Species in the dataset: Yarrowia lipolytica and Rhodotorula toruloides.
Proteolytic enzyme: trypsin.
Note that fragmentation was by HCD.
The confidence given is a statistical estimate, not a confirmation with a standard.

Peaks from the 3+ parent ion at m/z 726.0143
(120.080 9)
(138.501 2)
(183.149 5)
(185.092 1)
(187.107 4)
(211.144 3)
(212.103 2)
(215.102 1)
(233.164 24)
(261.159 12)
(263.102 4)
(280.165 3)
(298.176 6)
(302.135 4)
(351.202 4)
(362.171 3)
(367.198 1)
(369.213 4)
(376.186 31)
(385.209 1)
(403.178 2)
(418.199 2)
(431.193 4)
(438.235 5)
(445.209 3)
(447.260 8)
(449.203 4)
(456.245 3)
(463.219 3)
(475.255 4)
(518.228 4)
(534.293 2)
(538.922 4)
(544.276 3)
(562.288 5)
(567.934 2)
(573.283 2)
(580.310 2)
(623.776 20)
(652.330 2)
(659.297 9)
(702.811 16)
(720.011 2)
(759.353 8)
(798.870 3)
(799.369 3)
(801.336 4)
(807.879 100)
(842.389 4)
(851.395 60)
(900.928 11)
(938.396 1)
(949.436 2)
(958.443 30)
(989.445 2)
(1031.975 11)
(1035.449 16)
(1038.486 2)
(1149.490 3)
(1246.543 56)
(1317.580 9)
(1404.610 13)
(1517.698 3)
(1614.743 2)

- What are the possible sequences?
  IFDVSPLSAPNPHC(nem)AVC(nem)R
Reliability: confident, 99%

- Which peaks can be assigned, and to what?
  120.080 -> immonium F, 183.149 -> int(PL-28), 185.092 -> int(SP), 187.107 -> int(VS), 211.144 -> int(PL), 212.103 -> int(PN), 215.102 -> int(DV), 233.164 -> a(2), 261.159 -> b(2), 263.102 -> int(FD), 280.165 -> int(SPL-18), 298.176 -> int(SPL), 302.135 -> int(DVS), 362.171 -> int(FDV), 369.213 -> int(PLSA), 376.186 -> b(3), 385.209 -> int(SPLS), 403.178 -> y(2), 447.260 -> a(4), 449.203 -> int(FDVS), 475.255 -> b(4), 518.228 -> y(7)^2, 534.293 -> a(5), 544.276 -> b(5)-18, 562.288 -> b(5), 573.283 -> y(4), 580.310 -> int(PLSAPN), 623.776 -> y(9)^2, 659.297 -> y(10)^2, 702.811 -> y(11)^2, 720.011 -> prec-18^3, 759.353 -> y(12)^2, 798.870 -> y(13)-18^2, 799.369 -> y(13)-17^2, 801.336 -> y(5), 807.879 -> y(13)^2, 842.389 -> y(14)-18^2, 851.395 -> y(14)^2, 900.928 -> y(15)^2, 938.396 -> y(6), 949.436 -> y(16)-18^2, 958.443 -> y(16)^2, 1031.975 -> y(17)^2, 1035.449 -> y(7), 1149.490 -> y(8), 1246.543 -> y(9), 1317.580 -> y(10), 1404.610 -> y(11), 1517.698 -> y(12), 1614.743 -> y(13)